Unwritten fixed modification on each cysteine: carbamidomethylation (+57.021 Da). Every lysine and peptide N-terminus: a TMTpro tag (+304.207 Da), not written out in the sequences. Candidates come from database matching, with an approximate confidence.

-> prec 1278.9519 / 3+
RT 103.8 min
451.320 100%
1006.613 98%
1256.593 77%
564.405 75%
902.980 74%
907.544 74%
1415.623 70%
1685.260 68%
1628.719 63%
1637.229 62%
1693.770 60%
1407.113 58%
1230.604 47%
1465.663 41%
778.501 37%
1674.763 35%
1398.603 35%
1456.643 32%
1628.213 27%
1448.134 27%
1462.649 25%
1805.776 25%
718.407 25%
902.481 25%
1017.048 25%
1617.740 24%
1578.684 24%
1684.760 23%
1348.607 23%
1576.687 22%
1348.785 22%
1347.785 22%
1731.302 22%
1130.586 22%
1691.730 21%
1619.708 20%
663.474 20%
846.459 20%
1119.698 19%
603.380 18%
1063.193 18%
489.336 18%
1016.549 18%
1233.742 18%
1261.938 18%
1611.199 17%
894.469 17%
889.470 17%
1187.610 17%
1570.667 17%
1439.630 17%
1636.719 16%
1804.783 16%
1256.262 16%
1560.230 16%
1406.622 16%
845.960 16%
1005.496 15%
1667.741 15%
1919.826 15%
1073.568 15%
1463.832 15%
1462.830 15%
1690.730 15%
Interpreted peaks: 451.320 -> y1+, 564.405 -> y2+, 663.474 -> y3+, 778.501 -> y4+, 907.544 -> y5+, 1006.613 -> y6+, 1119.698 -> y7+, 1233.742 -> y8+, 1347.785 -> y9+, 902.481 -> y13++, 489.336 -> b2+, 603.380 -> b3+, 718.407 -> b4+, 889.470 -> b6+, 1348.607 -> b10+, 1462.649 -> b11+, 1576.687 -> b12+, 1690.730 -> b13+, 1804.783 -> b14+, 1348.785 -> y9+ isotope, 1691.730 -> b13+ isotope, 1805.776 -> b14+ isotope
Suggested sequence: AINDGNDNDN[Deamidated]NNNNNINNNNNNIVEDVLK (45%); or AINDGNDN[Deamidated]DNNNNNNINNNNNNIVEDVLK (30%); or AINDGN[Deamidated]DNDNNNNNNINNNNNNIVEDVLK (10%); or AINDGNDNDNN[Deamidated]NNNNINNNNNNIVEDVLK (5%)
Protein: 26S proteasome regulatory subunit RPN2, putative (PF3D7_1466300, Q8IKH3)
Position in protein: 414-442
Protein's organism: Plasmodium falciparum
Observed mass: 3833.834 Da

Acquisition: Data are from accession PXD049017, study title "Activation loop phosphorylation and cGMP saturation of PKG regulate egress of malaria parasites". The biological source of the sample is Plasmodium falciparum 3D7. Cleavage enzyme: trypsin. Mass spectrometer Orbitrap Eclipse, fragmentation CID.